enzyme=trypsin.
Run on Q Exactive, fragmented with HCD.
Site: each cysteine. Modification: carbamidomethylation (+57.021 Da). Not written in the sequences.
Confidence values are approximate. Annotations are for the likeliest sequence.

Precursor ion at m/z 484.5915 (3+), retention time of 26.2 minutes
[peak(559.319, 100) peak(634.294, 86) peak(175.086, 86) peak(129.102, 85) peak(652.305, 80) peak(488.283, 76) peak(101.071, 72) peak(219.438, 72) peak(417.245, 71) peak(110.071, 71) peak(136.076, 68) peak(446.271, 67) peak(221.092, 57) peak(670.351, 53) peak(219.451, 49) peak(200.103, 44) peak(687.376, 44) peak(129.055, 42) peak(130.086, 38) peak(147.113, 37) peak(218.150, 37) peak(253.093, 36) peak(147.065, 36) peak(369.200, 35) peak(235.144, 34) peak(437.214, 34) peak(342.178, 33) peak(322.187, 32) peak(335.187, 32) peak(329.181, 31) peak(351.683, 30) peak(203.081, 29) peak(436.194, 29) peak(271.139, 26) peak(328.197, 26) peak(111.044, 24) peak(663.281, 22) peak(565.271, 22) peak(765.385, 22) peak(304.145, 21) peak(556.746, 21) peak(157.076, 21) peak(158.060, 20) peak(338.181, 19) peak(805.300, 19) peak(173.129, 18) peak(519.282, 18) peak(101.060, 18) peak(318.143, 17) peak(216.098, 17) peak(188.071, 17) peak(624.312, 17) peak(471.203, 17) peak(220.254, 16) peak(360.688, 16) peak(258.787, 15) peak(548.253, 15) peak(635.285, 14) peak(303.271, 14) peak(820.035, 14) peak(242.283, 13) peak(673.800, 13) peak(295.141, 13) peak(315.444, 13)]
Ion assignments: 147.11 (y1), 218.15 (y2), 417.25 (y4), 488.28 (y5), 559.32 (y6), 687.38 (y7), 322.19 (b3), 437.21 (b4), 565.27 (b5), 652.31 (b6), 765.39 (b7), 129.10 (y1-H2O), 130.09 (y1-NH3), 328.20 (y3-H2O), 329.18 (y3-NH3), 670.35 (y7-NH3), 634.29 (b6-H2O), 318.14 (b6-NH3++), 624.31 (a6), 271.14 (int. QAA), 342.18 (int. QAAA), 101.07 (immonium Q), 110.07 (immonium H)
Match: ALHDQSLQAAAQAK
Reliability: 99%
Competing matches: nothing close
Formula: C61H102N20O21
Calculated mass: 1450.7528 Da
Intensity explained: 49%
Cleavages seen: 10 of 13
Observed mass: 1450.753 Da